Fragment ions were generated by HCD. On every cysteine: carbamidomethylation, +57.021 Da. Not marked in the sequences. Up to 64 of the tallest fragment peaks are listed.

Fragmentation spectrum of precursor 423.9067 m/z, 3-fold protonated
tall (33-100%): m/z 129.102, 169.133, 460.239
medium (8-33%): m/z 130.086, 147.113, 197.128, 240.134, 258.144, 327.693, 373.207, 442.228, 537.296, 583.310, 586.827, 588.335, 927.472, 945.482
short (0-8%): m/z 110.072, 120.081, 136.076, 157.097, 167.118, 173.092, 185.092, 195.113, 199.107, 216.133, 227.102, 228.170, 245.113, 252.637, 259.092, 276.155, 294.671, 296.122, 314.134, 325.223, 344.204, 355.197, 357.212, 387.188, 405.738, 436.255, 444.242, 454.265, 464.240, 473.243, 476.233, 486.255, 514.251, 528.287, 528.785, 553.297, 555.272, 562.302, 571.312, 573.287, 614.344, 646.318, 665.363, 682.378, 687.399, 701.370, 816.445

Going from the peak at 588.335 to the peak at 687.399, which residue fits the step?
The two peaks differ by 99.064; this matches valine (V), residue mass 99.068.

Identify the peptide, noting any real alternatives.
PVKEEVKSPEK, 99%

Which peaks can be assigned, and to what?
129.102 → y1-H2O
169.133 → a2
460.239 → y4
130.086 → y1-NH3
373.207 → y3
147.113 → y1
537.296 → y9++
945.482 → y8
588.335 → y5
197.128 → b2
258.144 → y2-H2O
586.827 → y10++
927.472 → y8-H2O
583.310 → b5
442.228 → y4-H2O
344.204 → y6++
816.445 → y7
486.255 → int(VKEE)
228.170 → int(VK)
314.134 → int(SPE)
227.102 → int(PE)
528.785 → y9-NH3++
682.378 → b6
454.265 → b4
199.107 → int(PE-CO)
687.399 → y6
185.092 → int(SP)
464.240 → y8-H2O++
296.122 → int(SPE-H2O)
387.188 → int(KEE)
276.155 → y2
325.223 → b3
562.302 → b10++
528.287 → y9-H2O++
436.255 → b4-H2O
405.738 → b7++
157.097 → int(SP-CO)
294.671 → y5++
571.312 → y5-NH3
473.243 → y8++
216.133 → int(KS)
259.092 → int(EE)
444.242 → int(EVKS)
357.212 → int(VKE)
355.197 → y3-H2O
553.297 → b10-H2O++

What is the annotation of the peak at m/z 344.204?
The identity of the m/z 344.204 peak is y6++: the last 6 residues (VKSPEK), charge 2+.

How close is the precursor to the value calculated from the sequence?
The m/z should be 423.9065 in theory, so the error is +0.5 ppm.

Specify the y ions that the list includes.
y1, y2, y3, y4, y5, y6, y7, y8, y9 and y10.

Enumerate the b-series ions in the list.
b2, b3, b4, b5, b6, b7 and b10.